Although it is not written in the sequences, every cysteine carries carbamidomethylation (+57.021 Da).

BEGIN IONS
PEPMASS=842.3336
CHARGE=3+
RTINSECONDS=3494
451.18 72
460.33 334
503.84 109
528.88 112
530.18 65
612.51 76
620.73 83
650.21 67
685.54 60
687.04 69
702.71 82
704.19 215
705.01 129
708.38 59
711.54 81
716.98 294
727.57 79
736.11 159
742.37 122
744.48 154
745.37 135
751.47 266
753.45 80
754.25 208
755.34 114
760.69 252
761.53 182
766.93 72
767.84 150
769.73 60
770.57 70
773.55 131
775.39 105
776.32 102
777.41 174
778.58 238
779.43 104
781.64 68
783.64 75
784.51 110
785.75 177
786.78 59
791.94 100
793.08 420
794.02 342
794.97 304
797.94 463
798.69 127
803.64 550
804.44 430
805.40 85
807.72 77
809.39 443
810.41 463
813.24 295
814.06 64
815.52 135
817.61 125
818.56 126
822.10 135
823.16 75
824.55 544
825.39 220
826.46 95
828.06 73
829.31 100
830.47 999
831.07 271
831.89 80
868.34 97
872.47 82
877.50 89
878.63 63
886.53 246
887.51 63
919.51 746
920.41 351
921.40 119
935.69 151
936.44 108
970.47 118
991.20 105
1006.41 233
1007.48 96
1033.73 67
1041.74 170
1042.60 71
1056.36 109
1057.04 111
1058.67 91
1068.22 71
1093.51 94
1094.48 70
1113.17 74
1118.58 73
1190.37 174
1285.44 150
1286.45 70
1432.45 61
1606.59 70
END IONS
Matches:
1) ETCS(ph)PVSEGEEFSSPATNTCGAK (prob. 90%)
2) ET(ph)CSPVSEGEEFSSPATNTCGAK (prob. 10%)
Mods: phosphorylation on S4 | Monoisotopic mass: 2523.9771 Da | Precursor error: +0.7 ppm | Explained intensity: 33% | Bond coverage: 10 of 22 | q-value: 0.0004 | Measured neutral mass: 2523.979 Da
What each peak is, assuming the first:
m/z 460.33: y9++ or b4-H3PO4
m/z 620.73: y12++
m/z 650.21: y6
m/z 685.54: y13++
m/z 711.54: b13-H3PO4++
m/z 716.98: b12++
m/z 751.47: y7
m/z 754.25: b6
m/z 755.34: b6 13C
m/z 760.69: b13++
m/z 778.58: y15++
m/z 803.64: b15-H3PO4++ or b14++
m/z 809.39: parent-H3PO4+++
m/z 872.47: b8-H3PO4
m/z 886.53: y17++
m/z 919.51: y9
m/z 920.41: y9 13C
m/z 970.47: b8
m/z 1006.41: y10
m/z 1007.48: y10 13C
m/z 1068.22: y20++
m/z 1093.51: y11
m/z 1094.48: y11 13C
m/z 1285.44: b11
m/z 1286.45: b11 13C
m/z 1432.45: b12
m/z 1606.59: b14

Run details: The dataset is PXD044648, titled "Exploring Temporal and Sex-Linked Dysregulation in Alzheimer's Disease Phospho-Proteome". The sample under study is from Mus musculus. Sample conditions: material: hippocampus; time: 9 months of age; extract: TiO2-enriched phosphopeptides. The proteins underwent trypsin digestion. The peptide ions were fragmented by CID; the mass spectrometer was LTQ Orbitrap Elite. Low-resolution MS/MS; allow 0.5 m/z on fragment masses.